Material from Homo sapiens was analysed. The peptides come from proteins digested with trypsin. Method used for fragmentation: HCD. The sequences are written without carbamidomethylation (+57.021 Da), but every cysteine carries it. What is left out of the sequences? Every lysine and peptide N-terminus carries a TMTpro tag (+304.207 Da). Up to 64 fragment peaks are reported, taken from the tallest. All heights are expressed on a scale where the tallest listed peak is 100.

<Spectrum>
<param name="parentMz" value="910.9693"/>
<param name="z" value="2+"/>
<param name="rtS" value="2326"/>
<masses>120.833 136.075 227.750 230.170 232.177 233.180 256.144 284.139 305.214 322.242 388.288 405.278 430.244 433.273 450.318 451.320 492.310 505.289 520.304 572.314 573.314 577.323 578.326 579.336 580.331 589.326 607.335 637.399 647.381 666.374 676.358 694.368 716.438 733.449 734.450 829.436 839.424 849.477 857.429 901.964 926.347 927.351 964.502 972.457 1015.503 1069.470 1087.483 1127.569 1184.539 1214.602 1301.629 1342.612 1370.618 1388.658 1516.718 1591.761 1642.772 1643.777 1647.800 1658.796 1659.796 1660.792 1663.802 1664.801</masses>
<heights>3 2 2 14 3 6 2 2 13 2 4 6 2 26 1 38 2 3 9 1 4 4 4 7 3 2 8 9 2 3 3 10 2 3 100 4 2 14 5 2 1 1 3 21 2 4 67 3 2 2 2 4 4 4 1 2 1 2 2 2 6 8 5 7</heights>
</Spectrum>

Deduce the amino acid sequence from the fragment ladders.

The neutral mass calculated from the precursor m/z 910.9693 and charge 2+ is 1819.924 Da.

In the y series, reading runs from the C-terminus and begins at water plus a proton (19.018):
y1 451.320: +432.302 = K(+304.21)
y2 637.399: +186.079 = W
y3 734.450: +97.051 = P
y4 849.477: +115.027 = D
y5 964.502: +115.025 = D
y6 1127.569: +163.067 = Y
y7 1214.602: +87.033 = S
y8 1301.629: +87.027 = S
y9 1388.658: +87.029 = S
Final y -> MH+: 432.27 = Q with the terminal +304.21

The b ladder begins at 1.007 (a proton) and is read from the N-terminus:
b1 433.273: +432.266 = Q with the terminal +304.21
b2 520.304: +87.031 = S
b3 607.335: +87.031 = S
b4 694.368: +87.033 = S
b5 857.429: +163.061 = Y
b6 972.457: +115.028 = D
b7 1087.483: +115.026 = D
b8 1184.539: +97.056 = P
b9 1370.618: +186.079 = W
Difference between MH+ less water and the last b ion: 432.30 = K(+304.21)

The match is the peptide QSSSYDDPWK. Its calculated mass is 1819.924 Da.

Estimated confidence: 0.99
Peak identities: 136.075 -> imm(Y), 256.144 -> internal PW-CO, 284.139 -> internal PW, 305.214 -> whole tag, 405.278 -> a(1), 433.273 -> b(1), 451.320 -> y(1), 492.310 -> a(2), 520.304 -> b(2), 579.336 -> a(3), 589.326 -> b(3)-H2O, 607.335 -> b(3), 637.399 -> y(2), 666.374 -> a(4), 676.358 -> b(4)-H2O, 694.368 -> b(4), 716.438 -> y(3)-H2O, 734.450 -> y(3), 829.436 -> a(5), 839.424 -> b(5)-H2O, 849.477 -> y(4), 857.429 -> b(5), 901.964 -> parent-H2O++, 964.502 -> y(5), 972.457 -> b(6), 1069.470 -> b(7)-H2O, 1087.483 -> b(7), 1127.569 -> y(6), 1184.539 -> b(8), 1214.602 -> y(7), 1301.629 -> y(8), 1342.612 -> a(9), 1370.618 -> b(9), 1388.658 -> y(9)